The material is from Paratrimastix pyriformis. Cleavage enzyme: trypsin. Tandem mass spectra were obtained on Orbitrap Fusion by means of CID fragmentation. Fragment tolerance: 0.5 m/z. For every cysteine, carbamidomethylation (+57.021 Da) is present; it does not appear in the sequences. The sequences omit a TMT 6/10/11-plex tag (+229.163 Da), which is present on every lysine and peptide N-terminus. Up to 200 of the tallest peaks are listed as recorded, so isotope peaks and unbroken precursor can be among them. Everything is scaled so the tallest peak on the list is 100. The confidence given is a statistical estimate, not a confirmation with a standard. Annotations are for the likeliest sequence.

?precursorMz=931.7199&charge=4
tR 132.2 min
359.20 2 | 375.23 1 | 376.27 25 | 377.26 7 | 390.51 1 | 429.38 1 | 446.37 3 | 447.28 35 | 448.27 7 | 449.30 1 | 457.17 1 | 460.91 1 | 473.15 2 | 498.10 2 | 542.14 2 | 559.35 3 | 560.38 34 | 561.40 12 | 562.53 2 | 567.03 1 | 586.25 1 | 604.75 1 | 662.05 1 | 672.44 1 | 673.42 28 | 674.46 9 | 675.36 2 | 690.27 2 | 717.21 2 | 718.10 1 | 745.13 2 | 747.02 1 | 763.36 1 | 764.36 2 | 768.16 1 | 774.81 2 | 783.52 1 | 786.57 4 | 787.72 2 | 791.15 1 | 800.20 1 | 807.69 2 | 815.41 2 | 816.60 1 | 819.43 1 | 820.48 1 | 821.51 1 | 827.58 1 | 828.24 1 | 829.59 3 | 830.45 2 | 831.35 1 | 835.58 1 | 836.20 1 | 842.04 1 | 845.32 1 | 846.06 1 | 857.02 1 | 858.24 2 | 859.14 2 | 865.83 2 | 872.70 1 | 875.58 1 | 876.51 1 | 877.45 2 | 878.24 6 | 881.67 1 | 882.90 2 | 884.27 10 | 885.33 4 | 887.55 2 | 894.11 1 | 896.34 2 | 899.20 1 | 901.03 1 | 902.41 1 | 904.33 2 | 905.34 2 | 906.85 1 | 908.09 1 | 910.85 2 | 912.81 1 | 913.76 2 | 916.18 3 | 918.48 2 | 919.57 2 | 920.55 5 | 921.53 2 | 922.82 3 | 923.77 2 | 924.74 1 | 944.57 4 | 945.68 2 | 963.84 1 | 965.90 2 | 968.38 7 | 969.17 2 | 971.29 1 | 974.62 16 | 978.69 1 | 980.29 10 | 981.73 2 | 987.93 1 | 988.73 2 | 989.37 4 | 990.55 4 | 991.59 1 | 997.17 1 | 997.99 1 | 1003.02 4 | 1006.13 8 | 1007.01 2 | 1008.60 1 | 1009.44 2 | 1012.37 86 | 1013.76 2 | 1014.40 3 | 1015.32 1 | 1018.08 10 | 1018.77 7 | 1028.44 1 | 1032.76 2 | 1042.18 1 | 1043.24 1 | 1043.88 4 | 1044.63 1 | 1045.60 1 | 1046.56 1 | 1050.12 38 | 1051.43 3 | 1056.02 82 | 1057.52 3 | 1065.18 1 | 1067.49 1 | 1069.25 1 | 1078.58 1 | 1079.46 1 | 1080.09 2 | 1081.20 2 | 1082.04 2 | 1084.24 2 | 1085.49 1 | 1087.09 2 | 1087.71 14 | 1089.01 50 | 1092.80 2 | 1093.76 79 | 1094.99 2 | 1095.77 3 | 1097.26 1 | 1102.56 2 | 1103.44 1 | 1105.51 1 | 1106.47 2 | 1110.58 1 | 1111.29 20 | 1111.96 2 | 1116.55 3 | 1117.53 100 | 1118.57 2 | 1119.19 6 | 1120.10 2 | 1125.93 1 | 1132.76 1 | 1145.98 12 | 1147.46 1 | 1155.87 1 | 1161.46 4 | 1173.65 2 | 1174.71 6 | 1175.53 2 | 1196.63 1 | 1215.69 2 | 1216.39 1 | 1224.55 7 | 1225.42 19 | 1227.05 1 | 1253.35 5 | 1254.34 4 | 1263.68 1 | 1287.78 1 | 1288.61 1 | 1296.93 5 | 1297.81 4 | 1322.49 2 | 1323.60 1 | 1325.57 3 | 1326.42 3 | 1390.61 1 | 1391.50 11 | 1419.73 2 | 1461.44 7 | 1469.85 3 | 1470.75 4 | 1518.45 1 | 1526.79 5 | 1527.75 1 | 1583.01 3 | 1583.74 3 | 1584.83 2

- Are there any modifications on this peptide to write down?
  Modifications to report: none.

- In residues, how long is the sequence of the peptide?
  32 residues.

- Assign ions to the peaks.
  376.27 -> y1 | 377.26 -> y1 iso1 | 447.28 -> y2 | 448.27 -> y2 iso1 | 559.35 -> b3 | 560.38 -> y3 | 561.40 -> y3 iso1 | 673.42 -> y4 | 674.46 -> y4 iso1 | 786.57 -> y5 | 787.72 -> y5 iso1 | 887.55 -> y6 | 944.57 -> y7 | 945.68 -> y7 iso1 | 1056.02 -> y29+++ | 1145.98 -> b19++ | 1224.55 -> b21++ | 1469.85 -> b27++

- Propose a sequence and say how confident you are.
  {"EAESCDCLQGFQIAHSLGGGTGSGMGTLLIAK": "very strong"}

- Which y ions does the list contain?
  y1, y2, y3, y4, y5, y6, y7 and y29.